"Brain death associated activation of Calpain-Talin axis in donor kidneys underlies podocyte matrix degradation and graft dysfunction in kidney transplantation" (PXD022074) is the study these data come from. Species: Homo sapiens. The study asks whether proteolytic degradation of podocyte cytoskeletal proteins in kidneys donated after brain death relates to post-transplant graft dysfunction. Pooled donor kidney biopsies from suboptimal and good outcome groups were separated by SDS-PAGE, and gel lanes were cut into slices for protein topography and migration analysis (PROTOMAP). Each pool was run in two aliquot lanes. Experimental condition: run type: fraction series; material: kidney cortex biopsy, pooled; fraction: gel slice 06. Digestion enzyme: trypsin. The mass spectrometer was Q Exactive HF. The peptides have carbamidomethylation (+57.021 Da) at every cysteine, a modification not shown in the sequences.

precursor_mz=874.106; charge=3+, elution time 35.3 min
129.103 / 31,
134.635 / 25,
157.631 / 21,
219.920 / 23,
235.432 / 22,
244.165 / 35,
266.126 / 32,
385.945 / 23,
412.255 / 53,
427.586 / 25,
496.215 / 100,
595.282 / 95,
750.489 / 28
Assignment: TEHQVPSSVSSPDDAM[Oxidation]VSPLKPAPK
Reliability: tentative
Neutral mass: 2619.296 Da
Explained peaks:
b4	496.22
b5	595.28
y4	412.26
y2	244.17
internal HQ	266.13
y1-H2O	129.10
y7	750.49